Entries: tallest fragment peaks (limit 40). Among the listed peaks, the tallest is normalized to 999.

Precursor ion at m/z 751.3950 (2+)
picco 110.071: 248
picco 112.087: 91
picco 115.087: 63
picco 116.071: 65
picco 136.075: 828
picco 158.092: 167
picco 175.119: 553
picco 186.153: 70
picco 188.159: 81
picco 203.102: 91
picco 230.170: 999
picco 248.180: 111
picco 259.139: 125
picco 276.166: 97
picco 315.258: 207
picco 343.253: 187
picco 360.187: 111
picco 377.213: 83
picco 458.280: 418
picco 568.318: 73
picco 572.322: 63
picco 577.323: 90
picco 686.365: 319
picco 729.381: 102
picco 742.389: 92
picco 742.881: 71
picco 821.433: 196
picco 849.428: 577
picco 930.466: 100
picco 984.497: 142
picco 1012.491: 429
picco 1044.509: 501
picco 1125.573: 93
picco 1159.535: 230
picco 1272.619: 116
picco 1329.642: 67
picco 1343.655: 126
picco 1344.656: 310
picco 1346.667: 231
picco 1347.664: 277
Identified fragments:
y1 +R 175.119
y2 +T 276.166
y3 +T 377.213
y8 930.466
y9 +N 1044.509
y10 +D 1159.535
b1 +[TMT6plex]-L 343.253
b2 +D 458.280
b3 +N 572.322
b5 +GG 686.365
b6 +Y 849.428
b7 +Y 1012.491
b8 +I 1125.573
y1-NH3 158.092
y2-NH3 259.139
y3-NH3 360.187
a1 315.258
a6 821.433
a7 984.497
prec-H2O^2 742.389
prec-NH3^2 742.881
internal-TT 203.102
Imm-R-NH3 112.087
Imm-Y 136.075
cleaved tag 230.170
Peptide candidates: {"[TMT6plex]-LDNGGYYITTR": "99%"}
Mods: a TMT 6/10/11-plex tag on the N-terminus
Molecular formula: C64[13C]4H105N16[15N]O21
Theoretical neutral mass: 1500.7775 Da
Explained intensity: 77%
Bond coverage: 9 of 10
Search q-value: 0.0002
Neutral mass: 1500.775 Da

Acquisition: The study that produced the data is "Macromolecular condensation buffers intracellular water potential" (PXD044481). In terms of species, the sample is from Mus musculus. The protein sample was treated with trypsin for digestion. Which instrument and fragmentation? Q Exactive and HCD.